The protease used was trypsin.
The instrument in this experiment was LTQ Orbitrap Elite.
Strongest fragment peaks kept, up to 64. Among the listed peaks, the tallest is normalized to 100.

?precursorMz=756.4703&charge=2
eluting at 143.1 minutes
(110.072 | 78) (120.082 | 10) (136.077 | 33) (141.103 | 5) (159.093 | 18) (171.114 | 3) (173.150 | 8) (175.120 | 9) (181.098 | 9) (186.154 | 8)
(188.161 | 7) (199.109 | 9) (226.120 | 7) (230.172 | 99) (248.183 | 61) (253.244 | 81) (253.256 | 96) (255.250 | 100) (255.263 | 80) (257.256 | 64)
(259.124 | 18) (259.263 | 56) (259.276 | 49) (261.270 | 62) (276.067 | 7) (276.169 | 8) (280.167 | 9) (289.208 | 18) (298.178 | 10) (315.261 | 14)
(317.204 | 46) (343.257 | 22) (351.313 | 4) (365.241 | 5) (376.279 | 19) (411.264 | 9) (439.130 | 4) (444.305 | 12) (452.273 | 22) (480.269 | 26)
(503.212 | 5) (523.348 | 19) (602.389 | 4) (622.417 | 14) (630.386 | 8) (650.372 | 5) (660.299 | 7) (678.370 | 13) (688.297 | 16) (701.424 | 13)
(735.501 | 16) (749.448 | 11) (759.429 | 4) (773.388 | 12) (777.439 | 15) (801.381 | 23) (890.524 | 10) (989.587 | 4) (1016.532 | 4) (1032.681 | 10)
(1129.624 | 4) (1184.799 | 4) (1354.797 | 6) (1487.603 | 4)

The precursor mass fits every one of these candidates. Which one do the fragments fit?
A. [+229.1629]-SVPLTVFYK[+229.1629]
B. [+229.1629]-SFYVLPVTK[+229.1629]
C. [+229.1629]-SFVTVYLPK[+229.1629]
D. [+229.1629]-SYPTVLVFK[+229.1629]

D, which is [+229.1629]-SYPTVLVFK[+229.1629]. Series b and y, matched ions: 2 for A, 2 for B, 2 for C and 11 for D.

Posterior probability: 0.99
Assignments: y1 = 376.279 | y2 = 523.348 | y3 = 622.417 | y4 = 735.501 | y7 = 1032.681 | b1 = 317.204 | b2 = 480.269 | b4 = 678.370 | b5 = 777.439 | b6 = 890.524 | b7 = 989.587 | b5-H2O = 759.429 | a1 = 289.208 | a2 = 452.273 | a4 = 650.372 | a5 = 749.448 | F immonium = 120.082 | Y immonium = 136.077 | tag ion = 230.172